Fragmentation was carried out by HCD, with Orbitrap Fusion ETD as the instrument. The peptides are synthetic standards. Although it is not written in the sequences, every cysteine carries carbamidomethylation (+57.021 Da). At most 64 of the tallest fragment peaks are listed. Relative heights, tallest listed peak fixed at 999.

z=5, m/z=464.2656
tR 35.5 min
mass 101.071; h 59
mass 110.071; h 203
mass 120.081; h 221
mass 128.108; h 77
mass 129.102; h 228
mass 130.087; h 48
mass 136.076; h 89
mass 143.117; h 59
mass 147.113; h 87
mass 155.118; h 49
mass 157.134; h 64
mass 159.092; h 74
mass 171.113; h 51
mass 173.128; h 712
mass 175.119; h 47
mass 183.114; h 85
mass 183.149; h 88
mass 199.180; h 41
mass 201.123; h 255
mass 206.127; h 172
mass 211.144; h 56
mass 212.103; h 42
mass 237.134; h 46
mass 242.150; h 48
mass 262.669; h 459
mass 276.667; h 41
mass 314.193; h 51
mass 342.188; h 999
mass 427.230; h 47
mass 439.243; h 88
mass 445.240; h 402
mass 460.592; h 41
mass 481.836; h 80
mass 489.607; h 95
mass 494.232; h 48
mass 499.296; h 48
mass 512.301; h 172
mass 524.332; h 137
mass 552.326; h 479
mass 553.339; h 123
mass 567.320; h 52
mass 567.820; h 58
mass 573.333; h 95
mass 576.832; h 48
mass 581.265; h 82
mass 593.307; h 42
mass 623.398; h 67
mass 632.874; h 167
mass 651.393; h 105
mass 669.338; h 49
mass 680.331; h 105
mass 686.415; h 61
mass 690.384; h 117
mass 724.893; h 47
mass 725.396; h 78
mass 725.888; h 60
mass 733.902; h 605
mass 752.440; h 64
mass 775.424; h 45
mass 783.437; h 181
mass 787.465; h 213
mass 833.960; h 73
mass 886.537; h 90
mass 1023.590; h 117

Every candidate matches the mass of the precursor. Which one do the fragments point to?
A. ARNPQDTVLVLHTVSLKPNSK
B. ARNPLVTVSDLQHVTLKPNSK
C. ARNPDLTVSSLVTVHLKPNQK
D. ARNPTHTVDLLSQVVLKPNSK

Candidate B: ARNPLVTVSDLQHVTLKPNSK. Matched b and y ions by option: 8 for A, 21 for B, 3 for C and 6 for D.

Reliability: 99%
Peak annotations: imm Q at 101.071, imm H at 110.071, y1-H2O+ at 129.102, y1-NH3+ at 130.087, y1+ at 147.113, int. VT-CO at 173.128, int. VT-H2O at 183.114, int. PL-CO at 183.149, int. VT at 201.123, int. PL at 211.144, int. NP at 212.103, int. HV at 237.134, int. LQ at 242.150, b5++ at 276.667, a3+ at 314.193, b3+ at 342.188, y4-H2O+ at 427.230, b4+ at 439.243, y4+ at 445.240, y12+++ at 460.592, y13+++ at 489.607, int. DLQH at 494.232, y9++ at 512.301, a5+ at 524.332, b5+ at 552.326, b5+ isotope at 553.339, y10-H2O++ at 567.320, y10-NH3++ at 567.820, y5+ at 573.333, a6+ at 623.398, y11++ at 632.874, b6+ at 651.393, y6+ at 686.415, y12++ at 690.384, y13-H2O++ at 724.893, y13-NH3++ at 725.396, y13-NH3++ isotope at 725.888, y13++ at 733.902, b7+ at 752.440, y14++ at 783.437, y7+ at 787.465, y15++ at 833.960, y8+ at 886.537, y9+ at 1023.590